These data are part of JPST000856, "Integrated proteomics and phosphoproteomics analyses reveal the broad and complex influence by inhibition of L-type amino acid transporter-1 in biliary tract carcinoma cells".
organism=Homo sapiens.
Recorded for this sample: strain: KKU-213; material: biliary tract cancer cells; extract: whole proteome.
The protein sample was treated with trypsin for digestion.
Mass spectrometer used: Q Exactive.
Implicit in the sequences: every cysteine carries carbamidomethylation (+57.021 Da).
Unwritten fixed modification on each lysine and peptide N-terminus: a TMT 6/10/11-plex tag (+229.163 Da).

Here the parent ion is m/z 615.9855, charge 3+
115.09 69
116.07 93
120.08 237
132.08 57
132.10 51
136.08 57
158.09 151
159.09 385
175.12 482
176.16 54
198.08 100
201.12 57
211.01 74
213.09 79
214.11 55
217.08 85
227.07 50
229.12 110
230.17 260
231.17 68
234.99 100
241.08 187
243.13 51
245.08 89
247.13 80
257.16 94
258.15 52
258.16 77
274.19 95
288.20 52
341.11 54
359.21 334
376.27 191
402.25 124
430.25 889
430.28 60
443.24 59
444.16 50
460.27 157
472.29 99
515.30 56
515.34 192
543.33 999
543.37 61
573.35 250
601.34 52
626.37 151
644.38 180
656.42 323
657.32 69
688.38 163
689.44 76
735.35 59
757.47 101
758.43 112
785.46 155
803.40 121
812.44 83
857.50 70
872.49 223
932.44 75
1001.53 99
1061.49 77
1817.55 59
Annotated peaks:
  175.12 y1
  274.19 y2
  460.27 y3
  573.35 y4
  688.38 y5
  803.40 y6
  932.44 y7
  1061.49 y8
  359.21 b1
  430.25 b2
  543.33 b3
  656.42 b4
  785.46 b5
  158.09 y1-NH3
  257.16 y2-NH3
  443.24 y3-NH3
  402.25 a2
  515.34 a3
  757.47 a5
  201.12 int DL-CO
  217.08 int ED-CO
  227.07 int ED-H2O
  229.12 int DL
  243.13 int LE
  245.08 int ED
  159.09 imm(W)
  230.17 cleaved tag
Best hit: EAILEEEDDLWVR (99%)
PTMs: only the fixed ones | Monoisotopic mass: 1844.9359 Da | Precursor mass error: -0.7 ppm | Share of listed intensity explained: 64% | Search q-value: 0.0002 | Protein: Syntaxin-binding protein 3 (STXBP3, O00186) | Order not fixed by the main ion series: none